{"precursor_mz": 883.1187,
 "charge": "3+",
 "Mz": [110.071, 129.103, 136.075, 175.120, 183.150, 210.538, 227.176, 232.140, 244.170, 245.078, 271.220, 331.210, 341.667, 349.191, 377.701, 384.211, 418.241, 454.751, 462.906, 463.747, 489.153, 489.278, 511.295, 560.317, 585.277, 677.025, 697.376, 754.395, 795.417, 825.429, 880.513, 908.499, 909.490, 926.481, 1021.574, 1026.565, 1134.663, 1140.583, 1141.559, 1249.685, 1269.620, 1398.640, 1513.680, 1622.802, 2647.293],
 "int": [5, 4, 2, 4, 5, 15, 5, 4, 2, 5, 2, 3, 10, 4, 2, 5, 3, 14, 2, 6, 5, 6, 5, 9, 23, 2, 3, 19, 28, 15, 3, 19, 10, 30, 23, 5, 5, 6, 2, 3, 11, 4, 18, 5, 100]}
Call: none found
Measured neutral mass: 2646.334 Da

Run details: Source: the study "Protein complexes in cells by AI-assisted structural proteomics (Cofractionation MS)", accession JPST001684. organism=Bacillus subtilis subsp. subtilis str. 168. Conditions of this sample: strain: 168. enzyme=trypsin. The instrument in this experiment was Q Exactive.